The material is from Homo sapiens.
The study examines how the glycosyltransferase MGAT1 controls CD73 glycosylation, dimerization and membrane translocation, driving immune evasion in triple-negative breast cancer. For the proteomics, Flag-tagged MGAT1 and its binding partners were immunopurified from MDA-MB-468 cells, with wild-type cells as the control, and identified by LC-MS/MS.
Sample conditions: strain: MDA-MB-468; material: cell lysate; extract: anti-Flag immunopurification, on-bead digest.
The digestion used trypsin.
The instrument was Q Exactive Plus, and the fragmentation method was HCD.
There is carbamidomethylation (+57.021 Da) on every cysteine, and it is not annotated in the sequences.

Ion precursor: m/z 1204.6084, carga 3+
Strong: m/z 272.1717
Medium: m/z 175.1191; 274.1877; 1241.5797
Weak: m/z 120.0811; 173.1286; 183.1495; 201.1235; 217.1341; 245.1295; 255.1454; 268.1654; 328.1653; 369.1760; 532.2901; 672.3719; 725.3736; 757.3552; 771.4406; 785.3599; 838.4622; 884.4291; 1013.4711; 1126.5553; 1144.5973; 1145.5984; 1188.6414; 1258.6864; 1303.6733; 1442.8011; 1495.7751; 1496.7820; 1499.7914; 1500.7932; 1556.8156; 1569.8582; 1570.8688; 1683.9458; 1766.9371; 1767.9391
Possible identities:
1) SLTAGW(diox)HVELDPFTASTPLGPVDFGNVVATLDPR (prob. 35%)
2) none of these (prob. 65%)
Precursor neutral mass: 3610.803 Da
Fragment assignments:
  175.1191 y1
  272.1717 y2
  672.3719 y6
  771.4406 y7
  1188.6414 y11
  1303.6733 y12
  1499.7914 y14
  1556.8156 y15
  1766.9371 y17
  201.1235 b2
  785.3599 b7
  884.4291 b8
  1013.4711 b9
  1126.5553 b10
  1241.5797 b11
  255.1454 y2-NH3
  173.1286 a2
  217.1341 int. PF-CO
  245.1295 int. PF
  268.1654 int. PLG
  369.1760 int. GPVD
  120.0811 imm. F
  1500.7932 y14 isotope
  1767.9391 y17 isotope